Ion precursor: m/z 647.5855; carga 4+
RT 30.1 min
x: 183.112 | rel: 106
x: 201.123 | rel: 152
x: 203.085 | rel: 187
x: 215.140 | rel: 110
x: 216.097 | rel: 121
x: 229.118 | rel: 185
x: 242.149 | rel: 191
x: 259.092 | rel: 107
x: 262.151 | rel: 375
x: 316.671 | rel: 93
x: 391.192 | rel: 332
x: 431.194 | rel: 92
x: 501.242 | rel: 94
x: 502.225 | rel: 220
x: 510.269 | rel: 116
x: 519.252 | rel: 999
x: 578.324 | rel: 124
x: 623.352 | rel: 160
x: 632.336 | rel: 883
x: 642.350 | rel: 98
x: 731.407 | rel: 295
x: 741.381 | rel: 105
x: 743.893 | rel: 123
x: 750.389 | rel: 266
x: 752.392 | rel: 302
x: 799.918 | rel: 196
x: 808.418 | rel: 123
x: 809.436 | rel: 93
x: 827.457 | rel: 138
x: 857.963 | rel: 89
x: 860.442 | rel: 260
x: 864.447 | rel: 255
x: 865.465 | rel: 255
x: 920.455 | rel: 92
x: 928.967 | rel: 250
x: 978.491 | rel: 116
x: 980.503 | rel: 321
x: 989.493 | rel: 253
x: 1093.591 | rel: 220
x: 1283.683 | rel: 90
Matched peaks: 262.151 [y2+], 391.192 [y3+], 519.252 [y4+], 632.336 [y5+], 316.671 [y5++], 731.407 [y6+], 860.442 [y7+], 989.493 [y8+], 827.457 [b7+], 578.324 [b10++], 1283.683 [b11+], 642.350 [b11++], 750.389 [b13++], 799.918 [b14++], 864.447 [b15++], 928.967 [b16++], 978.491 [b17++], 501.242 [y4-H2O+], 502.225 [y4-NH3+], 809.436 [b7-H2O+], 741.381 [b13-H2O++], 920.455 [b16-NH3++], 201.123 [int EV-CO], 216.097 [int SQ], 229.118 [int EV], 242.149 [int QL], 259.092 [int EE]
Peptide candidates: {"KKLENDVSQLQSEVEEVIQESR": 0.99}
Formula: C108H183N31O42
Calculated monoisotopic mass: 2586.3137 Da
Error: -0.3 ppm
Explained intensity: 74%
Bond coverage: 11 of 21
Species: Homo sapiens
Order taken from the database: K1-V7, S8-L10, S12-E13, S21-R22

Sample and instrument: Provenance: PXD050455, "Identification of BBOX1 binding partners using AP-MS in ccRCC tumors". Species of origin: Homo sapiens. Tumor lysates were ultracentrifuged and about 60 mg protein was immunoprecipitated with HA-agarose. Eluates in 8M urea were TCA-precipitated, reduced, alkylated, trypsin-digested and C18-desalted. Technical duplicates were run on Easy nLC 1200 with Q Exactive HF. Sample details: material: cell-derived xenograft tumor; extract: HA-agarose immunoprecipitate, tryptic digest. Proteolysis: trypsin. Spectra were recorded on Q Exactive HF using HCD fragmentation.